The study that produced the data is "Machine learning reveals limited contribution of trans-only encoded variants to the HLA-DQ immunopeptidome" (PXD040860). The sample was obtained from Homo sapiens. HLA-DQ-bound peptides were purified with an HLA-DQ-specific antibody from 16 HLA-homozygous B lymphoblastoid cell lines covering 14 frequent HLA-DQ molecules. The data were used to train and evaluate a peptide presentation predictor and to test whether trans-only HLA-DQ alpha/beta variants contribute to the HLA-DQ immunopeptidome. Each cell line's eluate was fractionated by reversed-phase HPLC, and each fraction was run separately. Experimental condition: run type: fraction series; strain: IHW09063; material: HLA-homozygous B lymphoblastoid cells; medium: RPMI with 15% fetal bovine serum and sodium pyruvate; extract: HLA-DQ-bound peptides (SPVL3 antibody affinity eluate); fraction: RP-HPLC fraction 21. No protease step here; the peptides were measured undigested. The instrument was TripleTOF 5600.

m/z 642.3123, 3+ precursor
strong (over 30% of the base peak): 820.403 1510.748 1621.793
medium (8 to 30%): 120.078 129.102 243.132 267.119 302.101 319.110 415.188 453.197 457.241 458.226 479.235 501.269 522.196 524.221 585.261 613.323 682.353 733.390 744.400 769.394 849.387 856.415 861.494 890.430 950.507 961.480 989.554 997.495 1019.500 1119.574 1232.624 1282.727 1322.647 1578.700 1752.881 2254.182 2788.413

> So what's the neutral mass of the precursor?
M = (m/z − 1.00728) × 3 = 1923.915 Da.

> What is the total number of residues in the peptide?
The peptide has 16 residues.

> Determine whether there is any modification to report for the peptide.
No.

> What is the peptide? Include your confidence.
GDLEFMNEQKLNRYPA
Estimated confidence: 99%

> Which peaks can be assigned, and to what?
m/z 120.078: imm F
m/z 243.132: int. LE
m/z 415.188: b_4
m/z 522.196: int. EFMN
m/z 682.353: y_11(2+)
m/z 733.390: y_6
m/z 820.403: y_13(2+)
m/z 861.494: y_7
m/z 989.554: y_8
m/z 1232.624: y_10
m/z 1510.748: y_12
m/z 1621.793: y_13-H2O
m/z 1752.881: y_14